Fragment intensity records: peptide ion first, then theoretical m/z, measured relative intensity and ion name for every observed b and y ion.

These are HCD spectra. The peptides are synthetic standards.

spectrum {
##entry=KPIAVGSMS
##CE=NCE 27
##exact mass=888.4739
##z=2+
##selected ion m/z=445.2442
784.439 | 52 <b8>
653.398 | 100 <b7>
566.366 | 12 <b6>
509.345 | 21 <b5>
480.212 | 2 <y5>
410.276 | 7 <b4>
381.144 | 4 <y4>
339.239 | 8 <b3>
327.203 | 4 <b7^2>
237.090 | 22 <y2>
226.155 | 4 <b2>
106.050 | 56 <y1>
}

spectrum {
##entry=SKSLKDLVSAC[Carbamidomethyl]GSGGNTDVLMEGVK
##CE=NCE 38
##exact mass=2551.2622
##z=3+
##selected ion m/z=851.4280
1219.599 | 29 <y12>
1162.577 | 26 <y11>
1029.594 | 21 <b10>
991.513 | 45 <y9>
890.465 | 58 <y8>
871.525 | 31 <b8>
775.438 | 68 <y7>
772.456 | 28 <b7>
676.370 | 96 <y6>
659.372 | 20 <b6>
563.286 | 100 <y5>
544.345 | 22 <b5>
432.245 | 72 <y4>
416.250 | 26 <b4>
303.203 | 94 <y3>
303.166 | 22 <b3>
246.181 | 23 <y2>
216.134 | 74 <b2>
147.113 | 84 <y1>
}

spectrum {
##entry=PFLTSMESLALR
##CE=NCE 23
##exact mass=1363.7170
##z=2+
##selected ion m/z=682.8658
1120.603 | 79 <y10>
1007.519 | 78 <y9>
906.471 | 58 <y8>
819.439 | 34 <y7>
688.399 | 39 <y6>
634.339 | 27 <y11^2>
559.356 | 21 <y5>
546.292 | 17 <b5>
459.260 | 33 <b4>
358.213 | 71 <b3>
288.203 | 14 <y2>
245.128 | 100 <b2>
175.119 | 24 <y1>
}

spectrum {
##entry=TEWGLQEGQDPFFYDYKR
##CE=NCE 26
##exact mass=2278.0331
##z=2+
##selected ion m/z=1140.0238
1692.765 | 3 <y13>
1564.707 | 9 <y12>
1435.664 | 20 <y11>
1378.643 | 3 <y10>
1250.584 | 12 <y9>
1144.491 | 53 <b10>
1135.557 | 100 <y8>
1029.464 | 4 <b9>
1024.979 | 56 <y16^2>
931.939 | 24 <y15^2>
903.428 | 6 <y14^2>
891.436 | 9 <y6>
846.886 | 8 <y13^2>
844.384 | 20 <b7>
744.367 | 15 <y5>
715.341 | 14 <b6>
587.282 | 10 <b5>
581.304 | 11 <y4>
474.198 | 9 <b4>
466.277 | 26 <y3>
231.098 | 2 <b2>
175.119 | 14 <y1>
}

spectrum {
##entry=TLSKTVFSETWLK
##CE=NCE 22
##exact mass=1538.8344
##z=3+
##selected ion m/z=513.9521
1110.583 | 3 <y9>
1094.573 | 1 <b10>
1009.535 | 1 <y8>
993.525 | 1 <b9>
910.467 | 5 <y7>
864.483 | 1 <b8>
777.451 | 3 <b7>
763.398 | 17 <y6>
719.901 | 8 <y12^2>
697.372 | 1 <b12^2>
676.366 | 6 <y5>
663.359 | 100 <y11^2>
640.830 | 1 <b11^2>
630.382 | 7 <b6>
619.843 | 2 <y10^2>
547.790 | 1 <b10^2>
547.324 | 7 <y4>
531.314 | 1 <b5>
505.271 | 1 <y8^2>
497.266 | 1 <b9^2>
455.737 | 6 <y7^2>
446.276 | 2 <y3>
432.745 | 1 <b8^2>
430.266 | 1 <b4>
389.229 | 3 <b7^2>
382.203 | 4 <y6^2>
338.687 | 1 <y5^2>
315.695 | 1 <b6^2>
302.171 | 1 <b3>
274.166 | 1 <y4^2>
266.160 | 1 <b5^2>
260.197 | 1 <y2>
215.139 | 20 <b2>
147.113 | 3 <y1>
}

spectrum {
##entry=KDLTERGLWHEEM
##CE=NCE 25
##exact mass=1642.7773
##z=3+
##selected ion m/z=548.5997
758.348 | 100 <y12^2>
747.870 | 38 <b12^2>
700.835 | 22 <y11^2>
644.293 | 17 <y10^2>
618.828 | 32 <b10^2>
451.197 | 11 <y7^2>
279.101 | 8 <y2>
150.058 | 49 <y1>
}

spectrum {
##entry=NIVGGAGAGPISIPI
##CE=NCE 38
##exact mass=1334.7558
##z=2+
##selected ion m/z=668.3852
994.532 | 1 <b12>
697.363 | 4 <b9>
640.341 | 2 <b8>
569.304 | 1 <b7>
512.283 | 2 <b6>
441.246 | 1 <b5>
384.224 | 1 <b4>
342.239 | 1 <y3>
327.203 | 5 <b3>
229.155 | 100 <y2>
228.134 | 11 <b2>
132.102 | 1 <y1>
}

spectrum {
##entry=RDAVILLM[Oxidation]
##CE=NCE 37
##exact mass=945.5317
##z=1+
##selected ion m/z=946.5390
781.493 | 99 <b7>
668.409 | 100 <b6>
555.325 | 58 <b5>
505.305 | 1 <y4>
442.241 | 41 <b4>
392.221 | 2 <y3>
343.172 | 28 <b3>
279.137 | 11 <y2>
272.135 | 86 <b2>
166.053 | 11 <y1>
}